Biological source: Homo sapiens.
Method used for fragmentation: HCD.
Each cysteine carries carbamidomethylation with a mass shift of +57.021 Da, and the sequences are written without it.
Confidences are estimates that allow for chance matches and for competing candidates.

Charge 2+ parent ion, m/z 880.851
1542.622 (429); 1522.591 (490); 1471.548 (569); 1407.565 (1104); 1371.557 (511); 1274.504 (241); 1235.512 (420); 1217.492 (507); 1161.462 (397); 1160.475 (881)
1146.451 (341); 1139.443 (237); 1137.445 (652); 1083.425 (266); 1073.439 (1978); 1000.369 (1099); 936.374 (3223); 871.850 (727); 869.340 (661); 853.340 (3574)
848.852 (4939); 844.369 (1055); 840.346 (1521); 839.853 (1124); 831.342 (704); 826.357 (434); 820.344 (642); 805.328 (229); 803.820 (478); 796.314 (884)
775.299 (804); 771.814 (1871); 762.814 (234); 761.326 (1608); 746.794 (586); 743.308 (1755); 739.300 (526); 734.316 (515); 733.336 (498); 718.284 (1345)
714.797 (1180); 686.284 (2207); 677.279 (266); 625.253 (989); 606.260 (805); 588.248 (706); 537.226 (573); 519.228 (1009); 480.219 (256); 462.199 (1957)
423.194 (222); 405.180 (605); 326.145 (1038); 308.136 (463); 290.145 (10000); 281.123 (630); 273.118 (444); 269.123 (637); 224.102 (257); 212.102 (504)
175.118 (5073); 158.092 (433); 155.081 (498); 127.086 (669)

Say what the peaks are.
175.118 y1; 290.145 y2; 405.180 y3; 462.199 y4; 625.253 y5; 739.300 y6; 796.314 y7; 853.340 y8; 1000.369 y9; 1137.445 y10; 718.284 y14++; 746.794 y15++; 775.299 y16++; 803.820 y17++; 155.081 b2; 212.102 b3; 269.123 b4; 326.145 b5; 423.194 b6; 480.219 b7; 761.326 b10; 1471.548 b17; 158.092 y1-NH3; 273.118 y2-NH3; 936.374 y9-CH4SO; 1073.439 y10-CH4SO; 1217.492 y12-CH4SO; 1274.504 y13-CH4SO; 1371.557 y14-CH4SO; 686.284 y14-CH4SO++; 714.797 y15-CH4SO++; 1542.622 y17-CH4SO; 771.814 y17-CH4SO++; 308.136 b5-H2O; 519.228 b8-H2O; 606.260 b9-H2O; 743.308 b10-H2O; 844.369 b11-CH4SO; 1235.512 b15-CH4SO; 1407.565 b17-CH4SO; 1522.591 b18-CH4SO; 127.086 a2; 733.336 a10; 848.852 parent-CH4SO++; 871.850 parent-H2O++

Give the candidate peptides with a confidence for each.
GPGGGPGGSHM(ox)GGNYGDDR (0.99)

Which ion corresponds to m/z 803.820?
The ion observed at m/z 803.820 is y17++. It represents the last 17 residues (GGGPGGSHMGGNYGDDR), charge 2+.

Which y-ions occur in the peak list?
y1, y2, y3, y4, y5, y6, y7, y8, y9, y10, y14, y15, y16 and y17.

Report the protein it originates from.
RNA-binding protein FUS (FUS, P35637), residues 454 to 472.